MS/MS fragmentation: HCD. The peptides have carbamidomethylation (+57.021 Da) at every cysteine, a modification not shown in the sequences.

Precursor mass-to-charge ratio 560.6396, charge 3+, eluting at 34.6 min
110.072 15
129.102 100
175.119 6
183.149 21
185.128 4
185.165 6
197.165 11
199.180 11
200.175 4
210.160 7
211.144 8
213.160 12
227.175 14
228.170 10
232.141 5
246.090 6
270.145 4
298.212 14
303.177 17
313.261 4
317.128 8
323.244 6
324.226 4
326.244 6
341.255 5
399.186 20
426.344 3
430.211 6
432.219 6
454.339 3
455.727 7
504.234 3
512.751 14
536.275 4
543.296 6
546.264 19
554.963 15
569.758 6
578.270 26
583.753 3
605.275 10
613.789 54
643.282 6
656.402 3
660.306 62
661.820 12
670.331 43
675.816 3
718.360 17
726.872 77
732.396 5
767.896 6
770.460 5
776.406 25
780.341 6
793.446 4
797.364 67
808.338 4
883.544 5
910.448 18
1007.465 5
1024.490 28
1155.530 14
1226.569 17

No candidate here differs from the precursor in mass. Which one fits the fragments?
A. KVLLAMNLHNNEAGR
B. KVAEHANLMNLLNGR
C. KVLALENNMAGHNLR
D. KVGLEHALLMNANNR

A

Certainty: 0.99
What each peak is: 726.872: y13++, 797.364: y7, 660.306: y6, 613.789: y11++, 670.331: y12++, 1024.490: y9, 578.270: y10++, 776.406: y14++, 399.186: y7++, 546.264: y5, 910.448: y8, 718.360: y13-NH3++, 1226.569: y11, 303.177: y3, 554.963: parent-NH3+++, 110.072: imm H, 512.751: y9++, 1155.530: y10, 298.212: internal LLA, 227.175: internal LL, 661.820: y12-NH3++, 213.160: internal VL, 199.180: internal LL-CO, 605.275: y11-NH3++, 228.170: b2, 211.144: b2-NH3, 317.128: internal AMN, 210.160: b2-H2O, 455.727: y8++, 430.211: internal LAMN, 643.282: y6-NH3, 767.896: y14-NH3++, 185.165: internal VL-CO, 323.244: b3-H2O, 432.219: y4, 175.119: y1, 569.758: y10-NH3++, 780.341: y7-NH3, 326.244: internal VLL, 246.090: internal MN, 1007.465: y9-NH3, 883.544: b8, 341.255: b3, 232.141: y2, 770.460: b7, 313.261: a3, 324.226: b3-NH3, 200.175: a2, 185.128: internal LA, 426.344: a4, 454.339: b4, 504.234: y9-NH3++